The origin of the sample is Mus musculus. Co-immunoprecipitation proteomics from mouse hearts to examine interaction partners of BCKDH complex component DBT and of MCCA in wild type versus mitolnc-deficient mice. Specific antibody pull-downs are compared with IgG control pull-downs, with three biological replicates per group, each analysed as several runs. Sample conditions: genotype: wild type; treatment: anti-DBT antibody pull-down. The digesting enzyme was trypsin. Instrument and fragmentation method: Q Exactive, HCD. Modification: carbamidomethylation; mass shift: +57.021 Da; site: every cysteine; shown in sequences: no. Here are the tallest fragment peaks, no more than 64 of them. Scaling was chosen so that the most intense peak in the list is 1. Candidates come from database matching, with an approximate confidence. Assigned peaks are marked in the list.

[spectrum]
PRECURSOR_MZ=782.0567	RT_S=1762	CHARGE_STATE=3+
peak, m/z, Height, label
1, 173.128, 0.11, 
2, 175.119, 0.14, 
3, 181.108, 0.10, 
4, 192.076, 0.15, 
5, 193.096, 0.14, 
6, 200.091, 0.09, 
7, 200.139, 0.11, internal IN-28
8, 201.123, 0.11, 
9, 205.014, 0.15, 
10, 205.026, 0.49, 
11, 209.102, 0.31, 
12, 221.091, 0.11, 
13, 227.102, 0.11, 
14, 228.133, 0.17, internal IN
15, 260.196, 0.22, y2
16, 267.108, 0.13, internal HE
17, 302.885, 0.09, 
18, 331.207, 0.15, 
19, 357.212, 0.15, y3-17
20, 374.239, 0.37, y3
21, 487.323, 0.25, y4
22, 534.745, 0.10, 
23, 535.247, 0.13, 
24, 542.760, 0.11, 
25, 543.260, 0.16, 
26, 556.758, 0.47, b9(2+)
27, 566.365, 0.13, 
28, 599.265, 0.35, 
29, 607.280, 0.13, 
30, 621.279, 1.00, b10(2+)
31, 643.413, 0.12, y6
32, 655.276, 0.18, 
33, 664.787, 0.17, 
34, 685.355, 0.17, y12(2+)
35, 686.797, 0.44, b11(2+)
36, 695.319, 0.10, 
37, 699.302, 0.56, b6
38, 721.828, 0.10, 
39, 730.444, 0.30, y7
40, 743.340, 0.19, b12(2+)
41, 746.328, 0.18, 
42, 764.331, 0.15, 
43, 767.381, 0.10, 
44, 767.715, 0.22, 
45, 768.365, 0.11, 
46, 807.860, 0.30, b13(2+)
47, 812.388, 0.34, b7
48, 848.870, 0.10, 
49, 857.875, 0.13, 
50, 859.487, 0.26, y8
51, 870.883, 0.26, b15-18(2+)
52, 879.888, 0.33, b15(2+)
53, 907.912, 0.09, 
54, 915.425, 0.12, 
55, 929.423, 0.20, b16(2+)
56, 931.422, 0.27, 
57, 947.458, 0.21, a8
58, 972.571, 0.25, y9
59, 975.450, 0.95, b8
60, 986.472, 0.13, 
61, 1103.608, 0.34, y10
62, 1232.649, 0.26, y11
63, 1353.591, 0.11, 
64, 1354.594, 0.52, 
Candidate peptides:
#1 [Delta:H(2)C(2)]-TREGNDLYHEMIESGVINLK (confidence 35%)
#2 none of these (confidence 65%)
Precursor neutral mass: 2343.148 Da